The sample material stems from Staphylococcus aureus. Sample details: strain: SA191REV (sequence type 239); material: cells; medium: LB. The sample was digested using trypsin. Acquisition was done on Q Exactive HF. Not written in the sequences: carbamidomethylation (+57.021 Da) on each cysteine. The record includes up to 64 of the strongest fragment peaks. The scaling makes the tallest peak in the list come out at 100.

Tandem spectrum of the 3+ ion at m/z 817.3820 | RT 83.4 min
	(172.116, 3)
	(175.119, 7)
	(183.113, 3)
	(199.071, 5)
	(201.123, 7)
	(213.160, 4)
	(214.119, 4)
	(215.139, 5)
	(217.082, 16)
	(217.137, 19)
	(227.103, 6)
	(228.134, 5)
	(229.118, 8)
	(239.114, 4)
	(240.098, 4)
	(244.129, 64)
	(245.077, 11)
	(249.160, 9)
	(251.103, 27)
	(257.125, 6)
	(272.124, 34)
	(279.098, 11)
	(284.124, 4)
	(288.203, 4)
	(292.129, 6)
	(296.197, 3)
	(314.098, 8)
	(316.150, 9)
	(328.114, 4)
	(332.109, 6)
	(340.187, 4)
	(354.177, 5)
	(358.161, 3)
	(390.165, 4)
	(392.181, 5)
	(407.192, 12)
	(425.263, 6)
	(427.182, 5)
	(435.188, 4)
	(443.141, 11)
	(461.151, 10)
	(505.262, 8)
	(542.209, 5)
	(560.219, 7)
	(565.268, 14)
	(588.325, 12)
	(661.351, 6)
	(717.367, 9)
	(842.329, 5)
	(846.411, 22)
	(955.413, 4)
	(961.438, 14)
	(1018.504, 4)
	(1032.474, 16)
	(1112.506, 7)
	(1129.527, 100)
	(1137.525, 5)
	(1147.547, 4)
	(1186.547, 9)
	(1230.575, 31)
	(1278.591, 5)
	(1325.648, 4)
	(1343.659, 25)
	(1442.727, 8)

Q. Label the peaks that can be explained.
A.
* 175.119 = y1
* 199.071 = ES-H2O internal
* 201.123 = ID-CO internal
* 213.160 = VL internal
* 215.139 = LT internal
* 217.082 = ES internal
* 229.118 = ID internal
* 244.129 = a3
* 245.077 = DE internal
* 251.103 = DY-CO internal
* 272.124 = b3
* 279.098 = DY internal
* 284.124 = PAD internal
* 288.203 = y2
* 314.098 = DES-H2O internal
* 316.150 = SEV internal
* 332.109 = DES internal
* 358.161 = IDE internal
* 392.181 = DYI internal
* 407.192 = a4
* 425.263 = y3
* 435.188 = b4
* 461.151 = DESE internal
* 542.209 = PADEE internal
* 565.268 = y9(2+)
* 588.325 = y4
* 717.367 = y5
* 846.411 = y6
* 961.438 = y7
* 1032.474 = y8
* 1112.506 = y9-NH3
* 1129.527 = y9
* 1230.575 = y10
* 1325.648 = y11-H2O
* 1343.659 = y11
* 1442.727 = y12

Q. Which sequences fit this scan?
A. GVDYIDESEVLTPADEEYHLR, 0.99

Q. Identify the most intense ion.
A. Peak at m/z 1129.527, assigned y9: the last 9 residues (PADEEYHLR), charge 1+.

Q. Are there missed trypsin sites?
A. There are none.

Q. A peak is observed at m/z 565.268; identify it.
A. mz=565.268; ion=y9(2+); description=the last 9 residues (PADEEYHLR), charge 2+